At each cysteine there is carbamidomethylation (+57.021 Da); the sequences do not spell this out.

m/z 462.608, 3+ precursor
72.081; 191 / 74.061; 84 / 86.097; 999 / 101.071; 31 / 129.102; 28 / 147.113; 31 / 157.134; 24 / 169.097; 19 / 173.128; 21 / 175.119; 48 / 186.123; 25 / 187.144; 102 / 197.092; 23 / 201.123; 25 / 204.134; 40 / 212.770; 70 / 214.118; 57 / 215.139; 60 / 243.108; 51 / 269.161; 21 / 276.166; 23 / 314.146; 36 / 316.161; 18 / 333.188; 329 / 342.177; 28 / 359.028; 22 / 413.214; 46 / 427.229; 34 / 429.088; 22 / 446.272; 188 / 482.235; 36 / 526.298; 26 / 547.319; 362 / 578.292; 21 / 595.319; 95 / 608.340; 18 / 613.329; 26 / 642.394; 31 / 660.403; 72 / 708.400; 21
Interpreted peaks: y1 at 175.119 | y2 at 276.166 | y3 at 333.188 | y4 at 446.272 | y5 at 547.319 | y6 at 660.403 | b2 at 214.118 | b3 at 342.177 | b4 at 413.214 | b5 at 526.298 | b6 at 613.329 | y3-17 at 316.161 | y6-18 at 642.394 | b2-17 at 197.092 | b6-18 at 595.319 | b7-18 at 708.400 | a2 at 186.123 | int. IS-28 at 173.128 | int. LT-28 at 187.144 | int. IS at 201.123 | int. LT at 215.139 | int. NQ at 243.108 | int. NQA at 314.146 | int. NQAI at 427.229 | Imm-V at 72.081 | Imm-T at 74.061 | Imm-L/I at 86.097 | Imm-Q at 101.071
Plausible peptides:
- VNQAISLLTIGTR: near certain
Molecular formula: C60H108N18O19 | Monoisotopic mass: 1384.8038 Da | Explained intensity: 90% | Cleavages seen: 11 of 12 | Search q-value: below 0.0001 | Source protein: Small subunit ribosomal protein S5 (CNAG_01990, J9VZS2) | Protein's organism: Cryptococcus neoformans | Measured neutral mass: 1384.802 Da | Order not shown by the fragments: V1-N2

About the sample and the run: This sample is of Cryptococcus neoformans VNI origin. Conditions of this sample: strain: clinical isolate 2807 (VNI); material: cytoplasmic protein extract of yeast cells; medium: minimal medium. Digestion of the proteins employed trypsin. MS used: Q Exactive HF.